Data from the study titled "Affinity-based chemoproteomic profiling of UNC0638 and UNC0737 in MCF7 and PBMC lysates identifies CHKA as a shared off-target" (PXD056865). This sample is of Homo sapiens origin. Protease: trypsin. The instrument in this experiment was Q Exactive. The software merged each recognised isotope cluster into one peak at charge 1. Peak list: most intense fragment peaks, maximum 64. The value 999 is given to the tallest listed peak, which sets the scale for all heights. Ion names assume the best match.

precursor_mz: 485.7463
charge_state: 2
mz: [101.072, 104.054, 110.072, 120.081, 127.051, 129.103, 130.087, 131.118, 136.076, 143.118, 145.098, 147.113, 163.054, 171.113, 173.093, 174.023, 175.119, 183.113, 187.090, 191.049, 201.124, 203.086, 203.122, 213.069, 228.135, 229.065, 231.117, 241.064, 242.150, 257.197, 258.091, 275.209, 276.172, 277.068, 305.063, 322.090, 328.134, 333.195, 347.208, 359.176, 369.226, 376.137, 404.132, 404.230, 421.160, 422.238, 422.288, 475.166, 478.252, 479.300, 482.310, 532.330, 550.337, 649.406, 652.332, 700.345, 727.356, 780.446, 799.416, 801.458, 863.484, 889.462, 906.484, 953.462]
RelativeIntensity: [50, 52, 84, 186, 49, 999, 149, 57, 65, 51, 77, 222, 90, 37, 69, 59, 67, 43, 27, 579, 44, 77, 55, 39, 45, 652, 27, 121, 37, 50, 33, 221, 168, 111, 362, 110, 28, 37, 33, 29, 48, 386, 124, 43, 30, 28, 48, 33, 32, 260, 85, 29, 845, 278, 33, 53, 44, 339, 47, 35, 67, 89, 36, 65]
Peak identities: 147.113 = y1, 275.209 = y2, 479.300 = y4, 550.337 = y5, 649.406 = y6, 780.446 = y7, 191.049 = b1, 322.090 = b2, 421.160 = b3, 129.103 = y1-H2O, 130.087 = y1-NH3, 257.197 = y2-H2O, 258.091 = b2-CH4SO, 163.054 = a1, 143.118 = int. VA-CO, 171.113 = int. VA, 203.122 = int. MV-CO, 228.135 = int. VAG, 231.117 = int. MV, 276.172 = int. FK, 333.195 = int. GFK, 359.176 = int. MVAG, 404.230 = int. AGFK, 104.054 = immonium M, 120.081 = immonium F
Match: (+43.01)-M(+15.99)MVAGFKK [very likely]
Modified residues: carbamylation on the N-terminus and oxidation on M1
Elemental formula: C42H71N11O11S2
Matched intensity: 59%
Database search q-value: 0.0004
From protein: Heterogeneous nuclear ribonucleoprotein U (HNRNPU, Q00839)
Location: 537-544
Taxon: Homo sapiens
Precursor neutral mass: 969.478 Da